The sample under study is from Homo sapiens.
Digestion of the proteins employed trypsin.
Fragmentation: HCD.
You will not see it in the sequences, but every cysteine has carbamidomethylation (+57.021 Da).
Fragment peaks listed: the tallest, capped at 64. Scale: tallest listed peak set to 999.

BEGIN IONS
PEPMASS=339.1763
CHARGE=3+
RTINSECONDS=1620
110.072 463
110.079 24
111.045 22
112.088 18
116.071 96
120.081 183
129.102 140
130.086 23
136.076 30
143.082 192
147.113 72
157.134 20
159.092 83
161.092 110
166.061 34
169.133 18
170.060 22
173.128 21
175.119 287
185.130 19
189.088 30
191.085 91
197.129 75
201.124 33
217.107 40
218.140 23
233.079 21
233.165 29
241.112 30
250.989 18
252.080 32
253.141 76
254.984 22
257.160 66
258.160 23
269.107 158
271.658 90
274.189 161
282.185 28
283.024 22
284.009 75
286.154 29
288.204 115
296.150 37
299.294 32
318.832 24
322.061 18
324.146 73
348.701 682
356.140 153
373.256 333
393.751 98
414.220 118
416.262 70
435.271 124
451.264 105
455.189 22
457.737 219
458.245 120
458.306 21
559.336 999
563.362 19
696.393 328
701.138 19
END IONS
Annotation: 110.072 is H immonium | 112.088 is R-NH3 immonium | 159.092 is W immonium | 161.092 is a2 | 175.119 is y1 | 189.088 is b2 | 241.112 is int MH-CO | 257.160 is y2-NH3 | 258.160 is int WV-CO | 269.107 is int MH | 271.658 is y4-NH3++ | 274.189 is y2 | 286.154 is int WV | 296.150 is int HW-CO | 324.146 is int HW | 348.701 is y5++ | 356.140 is int SMH | 373.256 is y3 | 414.220 is y6++ | 455.189 is int MHW | 457.737 is y7++ | 559.336 is y4 | 696.393 is y5
Leading candidate: TSMHWVVR
Posterior probability: 99%
Mass error: +0.1 ppm
Matched intensity: 67%
Taxon: Homo sapiens
Order taken from the database: none